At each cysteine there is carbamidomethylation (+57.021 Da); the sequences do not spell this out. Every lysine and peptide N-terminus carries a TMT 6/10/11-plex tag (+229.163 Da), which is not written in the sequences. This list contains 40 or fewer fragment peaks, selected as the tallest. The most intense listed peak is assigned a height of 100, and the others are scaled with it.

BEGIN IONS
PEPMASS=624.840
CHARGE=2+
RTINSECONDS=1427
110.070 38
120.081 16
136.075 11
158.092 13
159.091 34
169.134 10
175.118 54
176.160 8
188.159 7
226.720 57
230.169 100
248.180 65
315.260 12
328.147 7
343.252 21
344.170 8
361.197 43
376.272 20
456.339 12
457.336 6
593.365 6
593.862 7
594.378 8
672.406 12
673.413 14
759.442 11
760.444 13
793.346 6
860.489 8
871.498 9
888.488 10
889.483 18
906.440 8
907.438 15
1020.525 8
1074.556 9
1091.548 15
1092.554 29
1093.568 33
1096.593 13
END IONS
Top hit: ILSESEWR 99%
PTMs: only the fixed ones
Molecular formula: C53[13C]4H90N13[15N]O17
Calculated mass: 1247.6713 Da
Intensity explained: 46%
Cleavages seen: 6 of 7
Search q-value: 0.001
Protein: Cyclin-dependent kinases regulatory subunit 2 (CKS2, Q9SJJ5)
Location: 35-42
Precursor neutral mass: 1247.665 Da
Explained peaks: intact tag 230.169; y1 175.118; y2 361.197; immonium W 159.091; b1 343.252; y1-NH3 158.092; b4 672.406; a1 315.260; b2 456.339; b5 759.442; b6 888.488; b7 1074.556; y2-NH3 344.170; y7 906.440; a6 860.489; b2 isotope 457.336; y6 793.346

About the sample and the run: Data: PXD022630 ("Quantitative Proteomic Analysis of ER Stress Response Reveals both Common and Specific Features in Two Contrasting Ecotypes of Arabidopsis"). Sample from Arabidopsis thaliana. The sample: material: whole seedlings. The digesting enzyme was trypsin. Instrument: Q Exactive; fragmentation: HCD.